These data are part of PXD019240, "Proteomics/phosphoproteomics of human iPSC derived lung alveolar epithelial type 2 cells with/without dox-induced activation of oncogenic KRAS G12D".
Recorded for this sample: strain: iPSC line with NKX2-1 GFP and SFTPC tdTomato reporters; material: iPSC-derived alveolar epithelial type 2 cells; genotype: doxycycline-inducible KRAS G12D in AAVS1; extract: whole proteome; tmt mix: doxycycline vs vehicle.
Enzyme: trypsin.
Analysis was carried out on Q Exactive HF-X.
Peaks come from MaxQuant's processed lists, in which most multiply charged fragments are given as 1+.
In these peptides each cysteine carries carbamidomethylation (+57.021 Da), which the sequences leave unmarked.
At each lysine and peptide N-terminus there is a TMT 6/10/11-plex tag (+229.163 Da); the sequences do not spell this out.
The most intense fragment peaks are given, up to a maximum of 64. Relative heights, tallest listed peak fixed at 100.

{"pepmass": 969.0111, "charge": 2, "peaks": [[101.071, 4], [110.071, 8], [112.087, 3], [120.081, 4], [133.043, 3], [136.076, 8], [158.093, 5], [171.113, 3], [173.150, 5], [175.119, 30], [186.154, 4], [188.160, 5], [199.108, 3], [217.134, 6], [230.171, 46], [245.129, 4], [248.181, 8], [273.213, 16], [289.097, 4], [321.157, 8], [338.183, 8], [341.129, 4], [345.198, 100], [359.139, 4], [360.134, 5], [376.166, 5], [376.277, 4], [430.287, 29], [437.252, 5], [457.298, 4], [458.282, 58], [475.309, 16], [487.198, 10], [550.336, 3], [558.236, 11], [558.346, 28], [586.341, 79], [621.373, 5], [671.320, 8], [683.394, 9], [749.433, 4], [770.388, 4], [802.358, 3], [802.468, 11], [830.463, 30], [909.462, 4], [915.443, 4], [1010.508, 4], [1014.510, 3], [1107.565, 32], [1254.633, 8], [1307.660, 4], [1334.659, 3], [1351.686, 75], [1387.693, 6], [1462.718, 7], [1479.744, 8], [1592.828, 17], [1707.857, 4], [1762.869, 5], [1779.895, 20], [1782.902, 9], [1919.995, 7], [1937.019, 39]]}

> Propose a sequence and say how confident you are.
{"DLQPFPTCQALVYR": "99%"}

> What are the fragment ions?
101.071 [Q immonium], 112.087 [R-NH3 immonium], 120.081 [F immonium], 133.043 [C(cam) immonium], 136.076 [Y immonium], 158.093 [y1-NH3], 171.113 [int PT-CO], 175.119 [y1], 199.108 [int PT], 217.134 [int PF-CO], 230.171 [cleaved tag], 245.129 [int PF], 289.097 [int CQ], 321.157 [y2-NH3], 338.183 [y2], 341.129 [int PTC-H2O], 345.198 [b1], 359.139 [int PTC], 360.134 [int CQA], 430.287 [a2], 437.252 [y3], 458.282 [b2], 487.198 [int PTCQ], 550.336 [y4], 558.236 [int PTCQA], 558.346 [a3], 586.341 [b3], 621.373 [y5], 671.320 [int PTCQAL], 683.394 [b4], 749.433 [y6], 802.468 [a5], 830.463 [b5], 909.462 [y7], 1010.508 [y8], 1107.565 [y9], 1254.633 [y10], 1334.659 [y11-NH3], 1351.686 [y11], 1387.693 [b10], 1462.718 [y12-NH3], 1479.744 [y12], 1592.828 [y13], 1937.019 [parent]

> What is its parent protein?
Ribosome biogenesis protein BOP1 (BOP1, Q14137), residues 397 to 410.

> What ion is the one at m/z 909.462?
m/z 909.462 is identified as y7, representing the last 7 residues (CQALVYR), charge 1+.